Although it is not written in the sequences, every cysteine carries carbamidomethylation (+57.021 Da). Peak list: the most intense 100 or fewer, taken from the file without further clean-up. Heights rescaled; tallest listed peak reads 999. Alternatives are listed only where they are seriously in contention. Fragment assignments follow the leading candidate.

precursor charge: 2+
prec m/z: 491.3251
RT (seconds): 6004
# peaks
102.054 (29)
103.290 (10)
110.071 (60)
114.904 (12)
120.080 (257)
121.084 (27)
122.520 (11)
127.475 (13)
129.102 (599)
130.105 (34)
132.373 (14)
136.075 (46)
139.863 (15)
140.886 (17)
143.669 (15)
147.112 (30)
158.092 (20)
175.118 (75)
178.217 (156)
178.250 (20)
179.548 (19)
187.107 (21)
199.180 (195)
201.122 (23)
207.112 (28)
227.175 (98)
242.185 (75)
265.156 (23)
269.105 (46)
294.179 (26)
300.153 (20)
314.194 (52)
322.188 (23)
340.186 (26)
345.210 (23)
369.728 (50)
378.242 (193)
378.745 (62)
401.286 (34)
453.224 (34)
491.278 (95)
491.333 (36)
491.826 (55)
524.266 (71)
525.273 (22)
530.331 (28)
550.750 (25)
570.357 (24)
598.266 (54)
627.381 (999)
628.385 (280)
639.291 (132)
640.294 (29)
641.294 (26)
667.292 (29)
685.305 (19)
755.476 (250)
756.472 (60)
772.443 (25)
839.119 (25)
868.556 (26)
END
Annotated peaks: 102.054 imm(E), 158.092 y1-NH3, 175.118 y1, 199.180 a2, 227.175 b2, 242.185 int LK, 314.194 y5(2+), 340.186 int PEL, 369.728 y6-NH3(2+), 378.242 y6(2+), 378.745 y6(2+) M+1, 401.286 y3, 530.331 y4, 627.381 y5, 628.385 y5 M+1, 755.476 y6, 868.556 y7
Peptide call: LLKPELLR [confident, 99%]
Mods: none
Molecular formula: C46H84N12O11
Calculated monoisotopic mass: 980.6383 Da
Precursor error: -2.7 ppm
Residues whose order the peaks leave open: none

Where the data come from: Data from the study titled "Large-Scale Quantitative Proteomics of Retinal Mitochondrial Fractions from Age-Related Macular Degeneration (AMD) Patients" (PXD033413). The specimen is from Homo sapiens. Peptides were generated by digestion with trypsin. Acquisition was done on Orbitrap Fusion Lumos.